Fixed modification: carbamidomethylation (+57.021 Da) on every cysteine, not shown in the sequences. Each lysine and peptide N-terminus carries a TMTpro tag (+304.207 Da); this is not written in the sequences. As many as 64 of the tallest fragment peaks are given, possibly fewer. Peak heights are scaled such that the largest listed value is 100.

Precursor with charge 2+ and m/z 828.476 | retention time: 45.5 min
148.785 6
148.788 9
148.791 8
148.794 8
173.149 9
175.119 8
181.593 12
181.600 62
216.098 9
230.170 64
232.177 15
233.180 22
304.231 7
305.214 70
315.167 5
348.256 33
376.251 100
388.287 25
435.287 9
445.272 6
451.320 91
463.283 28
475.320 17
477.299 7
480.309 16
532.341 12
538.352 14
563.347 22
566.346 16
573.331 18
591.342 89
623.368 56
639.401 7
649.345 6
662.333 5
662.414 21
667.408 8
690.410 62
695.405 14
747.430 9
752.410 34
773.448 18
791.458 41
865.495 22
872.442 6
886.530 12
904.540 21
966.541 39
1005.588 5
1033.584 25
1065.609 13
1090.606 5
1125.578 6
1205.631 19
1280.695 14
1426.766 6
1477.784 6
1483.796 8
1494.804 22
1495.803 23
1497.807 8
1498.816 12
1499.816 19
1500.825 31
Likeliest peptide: ASQVTLEGDK
Estimated probability: 99%
PTMs: only the fixed ones
Monoisotopic mass: 1654.9387 Da
Explained intensity: 64%
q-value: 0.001
Stretches of unproven order: none
Explained peaks:
internal SQ 216.098
whole tag 305.214
internal SQV 315.167
a1 348.256
b1 376.251
a2 435.287
b2-H2O 445.272
y1 451.320
b2 463.283
a3 563.347
y2 566.346
b3-H2O 573.331
b3 591.342
y3 623.368
a4 662.414
b4 690.410
y4 752.410
b5-H2O 773.448
b5 791.458
y5 865.495
b6-H2O 886.530
b6 904.540
y6 966.541
a7 1005.588
b7 1033.584
y7 1065.609
b8 1090.606
b9 1205.631
y9 1280.695

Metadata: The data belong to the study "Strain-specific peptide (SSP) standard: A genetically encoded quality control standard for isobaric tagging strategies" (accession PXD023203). The sample is from Mus musculus. Conditions of this sample: material: liver; mixed channels: liver from 8 mouse strains (129S1/SvImJ, A/J, C57BL/6J, CAST/EiJ, NOD/ShiLtJ, NZO/HlLtJ, PWK/PhJ, WSB/EiJ). The digest was prepared with trypsin. Acquired on Orbitrap Eclipse with HCD.